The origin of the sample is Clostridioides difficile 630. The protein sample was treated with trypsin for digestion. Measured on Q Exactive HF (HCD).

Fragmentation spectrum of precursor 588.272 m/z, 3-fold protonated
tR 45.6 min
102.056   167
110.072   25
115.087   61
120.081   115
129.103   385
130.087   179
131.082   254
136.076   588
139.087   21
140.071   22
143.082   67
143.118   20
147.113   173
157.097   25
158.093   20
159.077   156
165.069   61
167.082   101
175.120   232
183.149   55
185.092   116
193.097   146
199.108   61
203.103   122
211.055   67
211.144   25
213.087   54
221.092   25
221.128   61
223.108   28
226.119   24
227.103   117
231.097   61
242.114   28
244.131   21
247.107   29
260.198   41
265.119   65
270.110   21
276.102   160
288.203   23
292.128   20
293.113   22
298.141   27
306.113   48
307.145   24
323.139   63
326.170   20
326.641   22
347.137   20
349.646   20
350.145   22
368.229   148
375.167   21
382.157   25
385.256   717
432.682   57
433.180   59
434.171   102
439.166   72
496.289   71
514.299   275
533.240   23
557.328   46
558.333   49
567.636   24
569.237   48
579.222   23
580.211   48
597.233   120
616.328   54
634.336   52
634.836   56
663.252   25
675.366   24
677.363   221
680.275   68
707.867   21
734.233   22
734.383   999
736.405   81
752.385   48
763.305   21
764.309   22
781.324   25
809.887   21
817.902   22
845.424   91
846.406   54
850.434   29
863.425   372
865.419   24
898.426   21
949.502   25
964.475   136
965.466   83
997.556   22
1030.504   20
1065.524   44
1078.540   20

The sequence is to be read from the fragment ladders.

The 3+ precursor ion, m/z 588.272, has neutral mass 1761.794 Da.

y series | from C-terminus | start H2O + H+ (19.018):
y1 175.120: +156.102 = R
y2 288.203: +113.083 = L/I
y3 385.256: +97.053 = P
y4 514.299: +129.043 = E
y5 677.363: +163.064 = Y
y6 734.383: +57.020 = G
y7 863.425: +129.042 = E
y8 964.475: +101.050 = T
y9 1065.524: +101.049 = T
Remaining mass between the last y ion and MH+: 697.28 = a gap that this step does not resolve

Take a proton (1.007) as the start and read the b series from the N-terminus:
b2 159.077: +158.070 = a gap, perhaps A + S, or G + T
b3 306.113: +147.036 = M(+15.99)
b4 434.171: +128.058 = Q
b5 597.233: +163.062 = Y

Across the two ladders, b 597.233 to the complement of y 1065.524: 101.05 = T

The steps fix <158.070>M[Oxidation]QYTTTEGYEPLR, where a mass stands for residues that they leave open. Leu and Ile weigh the same, so both are written L.

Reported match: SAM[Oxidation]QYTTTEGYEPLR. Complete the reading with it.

The gap of 158.070 is SA, calculated 158.069.
The whole peptide comes to 1761.788 Da, against 1761.794 measured.

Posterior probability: 99%
Peak annotations:
m/z 102.056: imm E
m/z 131.082: a(2)
m/z 136.076: imm Y
m/z 158.093: y(1)-NH3
m/z 159.077: b(2)
m/z 175.120: y(1)
m/z 183.149: internal-PL-CO
m/z 185.092: internal-TT-H2O
m/z 193.097: internal-GY-CO
m/z 199.108: internal-EP-CO
m/z 203.103: internal-TT
m/z 211.144: internal-PL
m/z 213.087: internal-TE-H2O
m/z 221.092: internal-GY
m/z 227.103: internal-EP
m/z 231.097: internal-TE
m/z 242.114: b(3)-CH4SO
m/z 247.107: internal-YT-H2O
m/z 265.119: internal-YT
m/z 276.102: internal-M[Oxidation]Q
m/z 288.203: y(2)
m/z 292.128: internal-QY
m/z 293.113: internal-YE
m/z 306.113: b(3)
m/z 347.137: internal-AM[Oxidation]Q
m/z 368.229: y(3)-NH3
m/z 385.256: y(3)
m/z 434.171: b(4)
m/z 439.166: internal-M[Oxidation]QY
m/z 496.289: y(4)-H2O
m/z 514.299: y(4)
m/z 533.240: b(5)-CH4SO
m/z 569.237: a(5)
m/z 579.222: b(5)-H2O
m/z 580.211: b(5)-NH3
m/z 597.233: b(5)
m/z 677.363: y(5)
m/z 680.275: b(6)-H2O
m/z 734.383: y(6)
m/z 781.324: b(7)-H2O
m/z 845.424: y(7)-H2O
m/z 846.406: y(7)-NH3
m/z 863.425: y(7)
m/z 964.475: y(8)
m/z 1065.524: y(9)